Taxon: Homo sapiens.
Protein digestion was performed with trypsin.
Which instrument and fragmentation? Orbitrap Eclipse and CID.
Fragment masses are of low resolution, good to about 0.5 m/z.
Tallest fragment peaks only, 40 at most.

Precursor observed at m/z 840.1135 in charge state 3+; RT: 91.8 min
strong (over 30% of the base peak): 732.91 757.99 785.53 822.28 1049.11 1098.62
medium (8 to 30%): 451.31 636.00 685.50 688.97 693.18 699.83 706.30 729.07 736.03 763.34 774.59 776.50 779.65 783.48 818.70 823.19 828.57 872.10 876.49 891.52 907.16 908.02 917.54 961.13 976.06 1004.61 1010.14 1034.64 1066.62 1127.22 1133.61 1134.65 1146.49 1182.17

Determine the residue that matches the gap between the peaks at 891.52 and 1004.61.
The two peaks differ by 113.09; this matches leucine or isoleucine (L/I), residue mass 113.08.

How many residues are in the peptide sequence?
Peptide length = 19 residues.

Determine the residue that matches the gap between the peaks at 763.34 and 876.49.
With a residue mass of 113.08, leucine or isoleucine (L/I) matches the gap of 113.15.

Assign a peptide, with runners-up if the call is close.
  (tmtpro)-AQSDGIWGEHEIDYILLVR - 99%

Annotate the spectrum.
* 636.00 = y10²⁺
* 706.30 = b4
* 729.07 = y12²⁺
* 757.99 = b11²⁺
* 763.34 = b5
* 776.50 = y6
* 822.28 = y13²⁺
* 872.10 = b13²⁺
* 876.49 = b6
* 891.52 = y7
* 907.16 = y15²⁺
* 1004.61 = y8
* 1010.14 = b15²⁺
* 1066.62 = b16²⁺
* 1133.61 = y9

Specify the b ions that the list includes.
b4, b5, b6, b11, b13, b15 and b16.

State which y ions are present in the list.
y6, y7, y8, y9, y10, y12, y13 and y15.

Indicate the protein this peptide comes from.
Isopentenyl-diphosphate Delta-isomerase 1 (IDI1, Q13907), residues 138 to 156.